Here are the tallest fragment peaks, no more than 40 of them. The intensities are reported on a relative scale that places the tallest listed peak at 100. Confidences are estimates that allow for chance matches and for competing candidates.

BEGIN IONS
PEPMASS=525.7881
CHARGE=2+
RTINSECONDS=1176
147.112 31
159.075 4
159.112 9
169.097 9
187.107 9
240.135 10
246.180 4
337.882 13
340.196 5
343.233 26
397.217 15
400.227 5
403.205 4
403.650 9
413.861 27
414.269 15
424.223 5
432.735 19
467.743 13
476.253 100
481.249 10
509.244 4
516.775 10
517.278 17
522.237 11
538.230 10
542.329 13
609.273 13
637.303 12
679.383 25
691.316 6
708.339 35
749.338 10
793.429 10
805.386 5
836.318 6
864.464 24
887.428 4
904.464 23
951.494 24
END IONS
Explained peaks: 147.112 y1; 246.180 y2; 343.233 y3; 414.269 y4; 542.329 y5; 679.383 y6; 340.196 y6^2; 793.429 y7; 397.217 y7^2; 864.464 y8; 432.735 y8^2; 951.494 y9; 476.253 y9^2; 187.107 b2; 509.244 b5; 637.303 b6; 708.339 b7; 805.386 b8; 904.464 b9; 424.223 y8-NH3^2; 467.743 y9-NH3^2; 169.097 b2-H2O; 240.135 b3-H2O; 691.316 b7-NH3; 887.428 b9-NH3; 159.112 a2; 481.249 a5; 516.775 p-H2O^2; 517.278 p-NH3^2; 159.075 SA internal
Proposed peptides:
* VSANHQAPVK, probability 0.99
PTMs: none
Monoisotopic mass: 1049.5618 Da
Precursor mass error: -0.1 ppm
Share of listed intensity explained: 82%
Cleavages seen: 9 of 9
Order taken from the database: none

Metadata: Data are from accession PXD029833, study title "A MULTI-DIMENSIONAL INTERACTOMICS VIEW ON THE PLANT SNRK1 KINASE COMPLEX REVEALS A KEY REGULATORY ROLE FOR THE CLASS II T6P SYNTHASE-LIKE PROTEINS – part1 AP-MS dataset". Source species: Arabidopsis thaliana. The proteins had been digested by trypsin.